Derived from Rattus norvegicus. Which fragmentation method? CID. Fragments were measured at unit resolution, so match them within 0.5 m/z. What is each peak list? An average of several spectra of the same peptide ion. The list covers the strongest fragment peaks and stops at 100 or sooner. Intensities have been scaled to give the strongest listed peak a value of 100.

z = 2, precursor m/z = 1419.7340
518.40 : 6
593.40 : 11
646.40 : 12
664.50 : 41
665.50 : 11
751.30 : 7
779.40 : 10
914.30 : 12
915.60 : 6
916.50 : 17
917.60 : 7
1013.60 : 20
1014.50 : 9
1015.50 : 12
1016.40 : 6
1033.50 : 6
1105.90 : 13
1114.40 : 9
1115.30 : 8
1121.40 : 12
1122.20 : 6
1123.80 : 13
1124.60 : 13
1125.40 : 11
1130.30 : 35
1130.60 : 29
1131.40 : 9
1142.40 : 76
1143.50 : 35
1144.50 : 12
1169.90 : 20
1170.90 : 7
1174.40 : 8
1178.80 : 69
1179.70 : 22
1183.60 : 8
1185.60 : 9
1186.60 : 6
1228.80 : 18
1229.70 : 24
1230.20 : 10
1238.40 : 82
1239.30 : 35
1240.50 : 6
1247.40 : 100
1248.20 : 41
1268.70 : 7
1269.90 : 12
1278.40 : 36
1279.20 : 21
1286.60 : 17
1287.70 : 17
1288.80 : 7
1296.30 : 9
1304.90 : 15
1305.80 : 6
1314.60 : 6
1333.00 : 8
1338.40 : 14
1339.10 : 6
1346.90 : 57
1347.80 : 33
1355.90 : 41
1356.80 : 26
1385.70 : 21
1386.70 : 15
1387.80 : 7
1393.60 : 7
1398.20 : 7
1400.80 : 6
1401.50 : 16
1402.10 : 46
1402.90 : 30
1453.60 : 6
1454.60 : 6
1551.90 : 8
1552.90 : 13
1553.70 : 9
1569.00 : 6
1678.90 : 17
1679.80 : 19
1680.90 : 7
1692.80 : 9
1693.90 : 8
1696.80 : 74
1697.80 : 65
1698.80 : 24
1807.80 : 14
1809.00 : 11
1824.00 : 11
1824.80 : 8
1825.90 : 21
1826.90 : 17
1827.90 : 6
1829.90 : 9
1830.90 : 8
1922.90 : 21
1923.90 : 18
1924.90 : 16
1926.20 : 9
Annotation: y5 at 593.40, y6-H2O at 646.40, y6 at 664.50, y6 isotope at 665.50, b7 at 751.30, y7 at 779.40, b8 at 914.30, y8 at 916.50, y8 isotope at 917.60, y9 at 1015.50, y9 isotope at 1016.40, a10 at 1114.40, y21 2+ at 1130.30, b10 at 1142.40, b10 isotope at 1143.50, y22 2+ at 1178.80, y11 at 1185.60, y11 isotope at 1186.60, y23 2+ at 1247.40, y12-H2O at 1268.70, b24 2+ at 1278.40, y12 at 1286.60, b25 2+ at 1346.90, y13 at 1385.70, y13 isotope at 1386.70, b13 at 1453.60, b13 isotope at 1454.60, y16-H2O at 1678.90, y16-H2O isotope at 1679.80, b16-H2O at 1692.80, b16-H2O isotope at 1693.90, y16 at 1696.80, y16 isotope at 1697.80, y17 at 1825.90, y17 isotope at 1826.90, b18 at 1922.90, b18 isotope at 1923.90
Best candidate: VMDHPGNYVEPTIVTGLVHDAPIVHK, probability 0.99
Chemical formula: C128H200N34O37S
Monoisotopic mass: 2837.4534 Da
Intensity explained: 49%
Cleavages seen: 17 of 25
Protein: Alpha-aminoadipic semialdehyde dehydrogenase (Aldh7a1, Q64057)
Residues: 401-426